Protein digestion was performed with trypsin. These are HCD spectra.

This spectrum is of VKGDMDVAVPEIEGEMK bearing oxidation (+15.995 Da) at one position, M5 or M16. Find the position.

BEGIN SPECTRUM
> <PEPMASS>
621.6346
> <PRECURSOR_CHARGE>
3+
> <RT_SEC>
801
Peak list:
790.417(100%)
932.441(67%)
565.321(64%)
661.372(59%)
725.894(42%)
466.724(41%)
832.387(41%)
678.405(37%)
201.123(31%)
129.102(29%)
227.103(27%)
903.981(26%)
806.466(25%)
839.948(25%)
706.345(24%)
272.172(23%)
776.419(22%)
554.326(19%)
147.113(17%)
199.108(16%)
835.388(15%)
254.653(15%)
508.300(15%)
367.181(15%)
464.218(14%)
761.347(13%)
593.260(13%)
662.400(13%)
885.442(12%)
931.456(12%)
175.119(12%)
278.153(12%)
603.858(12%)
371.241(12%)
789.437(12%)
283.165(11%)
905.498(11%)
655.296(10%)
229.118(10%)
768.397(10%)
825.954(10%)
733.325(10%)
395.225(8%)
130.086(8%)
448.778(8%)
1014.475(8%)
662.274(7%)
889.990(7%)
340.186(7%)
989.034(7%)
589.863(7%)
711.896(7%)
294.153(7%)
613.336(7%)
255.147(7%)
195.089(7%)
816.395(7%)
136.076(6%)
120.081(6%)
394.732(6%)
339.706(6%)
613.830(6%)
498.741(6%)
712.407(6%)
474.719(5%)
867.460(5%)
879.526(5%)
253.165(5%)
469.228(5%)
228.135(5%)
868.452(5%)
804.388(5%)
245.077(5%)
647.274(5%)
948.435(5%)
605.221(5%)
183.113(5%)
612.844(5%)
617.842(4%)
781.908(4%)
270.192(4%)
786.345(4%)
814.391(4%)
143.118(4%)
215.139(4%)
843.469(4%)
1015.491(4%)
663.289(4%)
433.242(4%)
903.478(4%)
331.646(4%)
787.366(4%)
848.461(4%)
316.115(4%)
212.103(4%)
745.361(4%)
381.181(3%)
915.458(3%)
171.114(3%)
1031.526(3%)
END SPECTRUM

site: M5 | peptide: VKGDM[Oxidation]DVAVPEIEGEMK. Looking at y8(2+) at 466.724, b8 at 832.387 and y8 at 932.441, the match is with M5, not with M16.

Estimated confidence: very strong
Labelled peaks:
mz,ion
147.11,y1
278.15,y2
464.22,y4
593.26,y5
706.35,y6
835.39,y7
932.44,y8
466.72,y8(2+)
331.65,b6(2+)
761.35,b7
381.18,b7(2+)
832.39,b8
931.46,b9
129.10,y1-H2O
130.09,y1-NH3
1014.48,y9-NH3
867.46,b9-CH4SO
804.39,a8
316.12,int EGE
340.19,int PEI
469.23,int PEIE
655.30,int PEIEGE
Looks chimeric with: LRPRPYLPNVDEEVQIGHVPR, charge 4, m/z 621.84; its peaks: y1 175.12, b2 270.19, y2 272.17, y3 371.24, y4 508.30, y5 565.32, y6 678.41, y7 806.47